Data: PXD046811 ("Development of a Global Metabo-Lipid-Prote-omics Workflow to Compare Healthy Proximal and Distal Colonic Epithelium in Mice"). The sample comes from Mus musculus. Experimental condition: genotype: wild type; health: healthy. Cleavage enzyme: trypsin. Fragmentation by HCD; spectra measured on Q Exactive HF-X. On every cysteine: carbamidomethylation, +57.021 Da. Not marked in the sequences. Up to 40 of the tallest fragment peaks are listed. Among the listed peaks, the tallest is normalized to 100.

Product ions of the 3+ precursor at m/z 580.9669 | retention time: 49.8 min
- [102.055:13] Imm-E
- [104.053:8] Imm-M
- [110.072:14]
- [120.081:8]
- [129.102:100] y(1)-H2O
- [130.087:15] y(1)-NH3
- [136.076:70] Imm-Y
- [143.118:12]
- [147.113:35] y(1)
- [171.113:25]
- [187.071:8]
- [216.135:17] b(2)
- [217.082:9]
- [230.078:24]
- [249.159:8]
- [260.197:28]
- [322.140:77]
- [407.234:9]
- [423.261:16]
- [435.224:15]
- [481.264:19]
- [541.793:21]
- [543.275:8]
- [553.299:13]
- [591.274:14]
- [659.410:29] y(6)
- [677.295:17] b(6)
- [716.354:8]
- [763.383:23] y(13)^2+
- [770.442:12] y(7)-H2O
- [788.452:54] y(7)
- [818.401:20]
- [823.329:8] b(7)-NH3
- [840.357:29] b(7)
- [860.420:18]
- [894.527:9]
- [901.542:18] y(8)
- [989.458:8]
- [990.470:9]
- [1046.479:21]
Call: SKSEMNYIEGEKVVK
How sure: 0.90
Next best: nothing close
Modifications: none
Molecular formula: C75H125N19O26S
Monoisotopic mass: 1739.8764 Da
Precursor mass error: +1.4 ppm
Intensity explained: 52%
Backbone bonds with an ion: 6 of 14
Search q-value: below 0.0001
Species: Mus musculus
Observed mass: 1739.879 Da
Likely co-fragmented peptide: LGEGSYGSVYK [z=2] - 171.113 b(2), 553.299 y(5), 860.420 y(8), 989.458 y(9), 1046.479 y(10)